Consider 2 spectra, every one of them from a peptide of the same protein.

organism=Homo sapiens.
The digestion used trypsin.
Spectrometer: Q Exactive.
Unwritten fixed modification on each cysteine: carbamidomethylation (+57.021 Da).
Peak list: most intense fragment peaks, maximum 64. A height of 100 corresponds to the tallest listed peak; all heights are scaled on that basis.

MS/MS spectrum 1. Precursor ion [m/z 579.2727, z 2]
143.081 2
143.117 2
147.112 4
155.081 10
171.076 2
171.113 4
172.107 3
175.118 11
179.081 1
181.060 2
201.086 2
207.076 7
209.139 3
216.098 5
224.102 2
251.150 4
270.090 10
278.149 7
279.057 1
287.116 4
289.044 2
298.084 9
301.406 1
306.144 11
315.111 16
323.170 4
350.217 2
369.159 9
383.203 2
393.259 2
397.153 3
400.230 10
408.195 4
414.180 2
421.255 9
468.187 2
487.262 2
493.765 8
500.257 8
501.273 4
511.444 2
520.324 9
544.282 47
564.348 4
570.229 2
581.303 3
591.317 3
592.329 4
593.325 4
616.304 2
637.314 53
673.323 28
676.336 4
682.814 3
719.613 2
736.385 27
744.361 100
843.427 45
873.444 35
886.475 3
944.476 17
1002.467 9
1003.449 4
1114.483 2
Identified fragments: y1+ +R = 175.118, y3+ +PQ = 400.230, y4+ +S = 487.262, y5+ +G = 544.282, y6+ +E = 673.323, y7+ +A = 744.361, y8+ +V = 843.427, b1+ +[Delta:H(2)C(2)]-Q = 155.081, b2+ +C = 315.111, b3+ +V = 414.180, y3-NH3+ = 383.203, b2-NH3+ = 298.084, b3-NH3+ = 397.153, b4-NH3+ = 468.187, a2+ = 287.116, internal VA-CO = 143.117, internal VA = 171.113, internal AE = 201.086
Proposed peptides:
1) [Delta:H(2)C(2)]-QCVAEGSPQR (confidence 85%)
2) none of these (confidence 15%)

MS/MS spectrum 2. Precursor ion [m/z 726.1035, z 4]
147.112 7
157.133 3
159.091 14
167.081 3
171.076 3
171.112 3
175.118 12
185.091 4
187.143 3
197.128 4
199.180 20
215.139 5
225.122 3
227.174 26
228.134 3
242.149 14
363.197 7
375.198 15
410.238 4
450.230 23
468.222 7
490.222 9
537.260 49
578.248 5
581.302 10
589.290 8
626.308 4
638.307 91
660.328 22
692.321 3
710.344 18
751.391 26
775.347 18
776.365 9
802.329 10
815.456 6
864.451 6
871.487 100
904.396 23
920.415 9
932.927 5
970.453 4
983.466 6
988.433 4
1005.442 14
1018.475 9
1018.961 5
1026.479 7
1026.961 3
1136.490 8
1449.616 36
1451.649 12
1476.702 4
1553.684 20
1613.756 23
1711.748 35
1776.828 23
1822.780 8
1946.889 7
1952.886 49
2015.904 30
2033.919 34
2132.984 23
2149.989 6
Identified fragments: y1+ +R = 175.118, y3+ +ST = 363.197, y4+ +S = 450.230, y5+ +S = 537.260, y6+ +T = 638.307, y7+ +I = 751.391, b5+ = 468.222, b6+ +I = 581.302, b7+ +E = 710.344, b9+ +PY = 970.453, b13+ = 1476.702, b14+ +H = 1613.756, b15+ +Y = 1776.828, b17-H2O+ = 1946.889, b18-H2O+ = 2033.919, b19-H2O+ = 2132.984
Proposed peptides:
1) GSSVHIEPYTELYHYSTSVITSSSTR (confidence 99%)

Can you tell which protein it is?
Nidogen-1 (NID1, P14543).

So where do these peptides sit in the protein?
QCVAEGSPQR (424-433), GSSVHIEPYTELYHYSTSVITSSSTR (562-587).

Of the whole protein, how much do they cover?
3%, that is 36 of 1247 residues.